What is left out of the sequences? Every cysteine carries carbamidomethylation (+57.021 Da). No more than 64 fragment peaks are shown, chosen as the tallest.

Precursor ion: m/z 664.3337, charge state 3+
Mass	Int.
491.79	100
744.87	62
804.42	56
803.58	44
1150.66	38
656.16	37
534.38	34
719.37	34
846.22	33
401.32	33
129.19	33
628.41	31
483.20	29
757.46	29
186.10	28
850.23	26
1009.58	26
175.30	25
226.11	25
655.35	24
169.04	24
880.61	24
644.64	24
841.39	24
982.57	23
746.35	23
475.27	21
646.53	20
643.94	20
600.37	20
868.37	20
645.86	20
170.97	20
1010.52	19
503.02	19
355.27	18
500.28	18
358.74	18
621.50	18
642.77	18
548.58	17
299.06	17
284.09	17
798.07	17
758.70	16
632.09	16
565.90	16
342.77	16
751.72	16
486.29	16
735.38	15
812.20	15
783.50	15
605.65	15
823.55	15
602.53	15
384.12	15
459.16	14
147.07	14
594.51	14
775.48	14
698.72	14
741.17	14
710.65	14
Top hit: GQDSDPKLPAPQEQVPER - 99%
Modified residues: none | Calculated mass: 1989.9756 Da | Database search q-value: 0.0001
Fragment matches:
mz,ion
175.30,y1+
186.10,b2+
401.32,y3+
475.27,a5+
491.79,y8++
500.28,y4+
600.37,b6+
628.41,y5+
744.87,y13++
746.35,b14++
757.46,y6+
823.55,b8-H2O+
841.39,b8+
846.22,y15++
982.57,y8+
1009.58,b10+
1010.52,b10+ M+1
1150.66,y10+

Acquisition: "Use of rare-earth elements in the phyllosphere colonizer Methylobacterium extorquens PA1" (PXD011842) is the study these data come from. The sample analysed here came from Methylorubrum extorquens PA1. Experimental condition: strain: PA1; material: bacterial cells; setting: in planta (Arabidopsis thaliana phyllosphere). Protein digestion was performed with trypsin. Instrument: Orbitrap Fusion; fragmentation: HCD. Fragments were measured at unit resolution, so match them within 0.5 m/z.